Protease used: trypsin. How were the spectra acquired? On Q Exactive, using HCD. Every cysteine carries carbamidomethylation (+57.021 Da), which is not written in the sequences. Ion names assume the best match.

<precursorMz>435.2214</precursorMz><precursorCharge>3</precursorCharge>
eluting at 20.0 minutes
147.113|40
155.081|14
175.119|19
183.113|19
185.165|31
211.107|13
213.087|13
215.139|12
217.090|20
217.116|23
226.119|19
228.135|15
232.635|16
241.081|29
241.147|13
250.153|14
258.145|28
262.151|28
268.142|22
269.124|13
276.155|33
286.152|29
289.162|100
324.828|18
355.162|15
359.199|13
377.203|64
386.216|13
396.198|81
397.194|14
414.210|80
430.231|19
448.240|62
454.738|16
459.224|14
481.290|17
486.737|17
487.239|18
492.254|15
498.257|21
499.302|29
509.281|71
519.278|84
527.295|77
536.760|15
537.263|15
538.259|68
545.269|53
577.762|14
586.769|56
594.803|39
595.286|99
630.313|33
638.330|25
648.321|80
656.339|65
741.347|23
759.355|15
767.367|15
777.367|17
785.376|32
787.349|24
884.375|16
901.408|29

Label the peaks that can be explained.
147.113 is y1 +K, 276.155 is y2 +E, 377.203 is y3 +T, 448.240 is y4 +A, 519.278 is y5 +A, 648.321 is y6 +E, 777.367 is y7 +E, 286.152 is b2 +ER, 414.210 is b3 +Q, 527.295 is b4 +L, 656.339 is b5 +E, 785.376 is b6 +E, 258.145 is y2-H2O, 430.231 is y4-H2O, 630.313 is y6-H2O, 759.355 is y7-H2O, 268.142 is b2-H2O, 269.124 is b2-NH3, 396.198 is b3-H2O, 509.281 is b4-H2O, 638.330 is b5-H2O, 767.367 is b6-H2O, 386.216 is a3, 499.302 is a4

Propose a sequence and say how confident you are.
ERQLEEAATEK, very strong

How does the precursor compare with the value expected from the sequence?
Using the theoretical m/z of 435.2211, one obtains an error of +0.6 ppm.

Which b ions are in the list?
b2, b3, b4, b5 and b6.

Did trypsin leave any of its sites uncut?
1, located after R2.

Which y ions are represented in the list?
y1, y2, y3, y4, y5, y6 and y7.